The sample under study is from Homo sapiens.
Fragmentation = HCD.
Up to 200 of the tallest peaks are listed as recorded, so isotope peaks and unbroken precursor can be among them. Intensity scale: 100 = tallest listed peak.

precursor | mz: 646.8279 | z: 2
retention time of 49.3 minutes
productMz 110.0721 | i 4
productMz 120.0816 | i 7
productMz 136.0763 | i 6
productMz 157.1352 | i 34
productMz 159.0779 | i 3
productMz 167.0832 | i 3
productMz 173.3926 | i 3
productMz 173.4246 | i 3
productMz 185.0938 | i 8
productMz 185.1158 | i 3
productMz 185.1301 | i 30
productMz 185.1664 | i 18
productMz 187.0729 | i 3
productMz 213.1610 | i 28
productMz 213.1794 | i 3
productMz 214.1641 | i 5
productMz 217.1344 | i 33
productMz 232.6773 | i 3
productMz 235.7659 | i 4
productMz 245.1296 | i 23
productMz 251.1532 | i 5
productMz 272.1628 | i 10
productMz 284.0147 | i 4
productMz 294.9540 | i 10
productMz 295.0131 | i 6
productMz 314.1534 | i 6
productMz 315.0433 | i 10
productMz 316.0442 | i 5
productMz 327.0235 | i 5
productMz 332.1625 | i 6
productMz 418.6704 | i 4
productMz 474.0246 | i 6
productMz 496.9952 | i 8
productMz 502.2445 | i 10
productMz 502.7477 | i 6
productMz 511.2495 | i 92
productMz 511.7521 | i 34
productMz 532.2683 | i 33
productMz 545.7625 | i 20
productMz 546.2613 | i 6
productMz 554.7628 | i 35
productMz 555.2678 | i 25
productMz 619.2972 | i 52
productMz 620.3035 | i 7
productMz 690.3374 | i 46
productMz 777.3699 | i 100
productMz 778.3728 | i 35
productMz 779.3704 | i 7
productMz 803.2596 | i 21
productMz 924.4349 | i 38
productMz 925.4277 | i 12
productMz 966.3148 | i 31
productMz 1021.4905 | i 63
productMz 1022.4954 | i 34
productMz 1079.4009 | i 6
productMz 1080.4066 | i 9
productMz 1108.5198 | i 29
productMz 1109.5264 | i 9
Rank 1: ALSPFSASGGWGR, probability 0.99
Elemental formula: C58H85N17O17; Error: +8.0 ppm; Backbone bonds with an ion: 7 of 12; Taxon: Homo sapiens; Stretches of unproven order: A1-L2, G9-R13
Peaks accounted for: 120.0816 -> immonium F | 157.1352 -> a2 | 159.0779 -> int SA | 167.0832 -> int SP-H2O | 185.0938 -> int SP | 185.1301 -> b2 | 217.1344 -> int PF-CO | 245.1296 -> int PF | 272.1628 -> b3 | 314.1534 -> int SPF-H2O | 332.1625 -> int SPF | 502.2445 -> y10-H2O^2+ | 502.7477 -> y10-H2O^2+ iso1 | 511.2495 -> y10^2+ | 511.7521 -> y10^2+ iso1 | 532.2683 -> y5 | 545.7625 -> y11-H2O^2+ | 546.2613 -> y11-H2O^2+ iso1 | 554.7628 -> y11^2+ | 555.2678 -> y11^2+ iso1 | 619.2972 -> y6 | 620.3035 -> y6 iso1 | 690.3374 -> y7 | 777.3699 -> y8 | 778.3728 -> y8 iso1 | 779.3704 -> y8 iso2 | 924.4349 -> y9 | 1021.4905 -> y10 | 1022.4954 -> y10 iso1 | 1108.5198 -> y11 | 1109.5264 -> y11 iso1